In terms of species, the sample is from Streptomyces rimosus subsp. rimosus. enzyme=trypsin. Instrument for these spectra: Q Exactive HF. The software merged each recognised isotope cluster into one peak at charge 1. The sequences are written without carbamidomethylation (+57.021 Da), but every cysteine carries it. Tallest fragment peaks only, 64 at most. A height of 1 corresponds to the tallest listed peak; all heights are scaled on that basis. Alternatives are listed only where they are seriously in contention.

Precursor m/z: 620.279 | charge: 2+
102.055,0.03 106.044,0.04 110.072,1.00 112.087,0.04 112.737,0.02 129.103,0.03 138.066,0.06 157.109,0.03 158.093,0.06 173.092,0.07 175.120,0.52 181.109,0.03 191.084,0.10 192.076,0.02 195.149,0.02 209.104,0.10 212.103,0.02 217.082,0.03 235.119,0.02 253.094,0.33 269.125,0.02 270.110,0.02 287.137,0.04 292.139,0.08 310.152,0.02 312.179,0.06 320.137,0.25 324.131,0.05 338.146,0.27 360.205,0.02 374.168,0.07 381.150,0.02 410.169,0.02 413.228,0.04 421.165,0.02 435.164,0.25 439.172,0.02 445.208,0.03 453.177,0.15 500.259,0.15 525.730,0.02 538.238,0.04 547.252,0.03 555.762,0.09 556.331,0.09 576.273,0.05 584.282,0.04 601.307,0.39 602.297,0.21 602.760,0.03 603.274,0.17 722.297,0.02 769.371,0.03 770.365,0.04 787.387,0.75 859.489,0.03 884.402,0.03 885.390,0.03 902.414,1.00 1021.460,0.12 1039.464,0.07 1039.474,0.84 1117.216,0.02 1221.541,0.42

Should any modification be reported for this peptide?
No, none to report.

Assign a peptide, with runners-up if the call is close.
EAHDWTSTHR (very strong)

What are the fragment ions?
a1 102.055 | imm(H) 110.072 | imm(R-NH3) 112.087 | y1-H2O 157.109 | y1-NH3 158.093 | a2 173.092 | y1 175.120 | internal AH-CO 181.109 | internal AH 209.104 | internal HD 253.094 | a3 310.152 | y2 312.179 | b3-H2O 320.137 | internal AHD 324.131 | b3 338.146 | y3 413.228 | b4-H2O 435.164 | internal HDW 439.172 | b4 453.177 | y4 500.259 | y9-NH3 2+ 547.252 | y9 2+ 555.762 | y5-NH3 584.282 | y5 601.307 | b6-H2O 722.297 | y6-H2O 769.371 | y6-NH3 770.365 | y6 787.387 | y7-H2O 884.402 | y7-NH3 885.390 | y7 902.414 | y8-H2O 1021.460 | y8 1039.474

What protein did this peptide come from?
Decarboxylase NovR (novR1, A0ABY3YSG9), residues 229 to 238.

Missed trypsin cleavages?
Zero.

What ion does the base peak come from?
Ion y7 is the peak at m/z 902.414: the last 7 residues (DWTSTHR), charge 1+.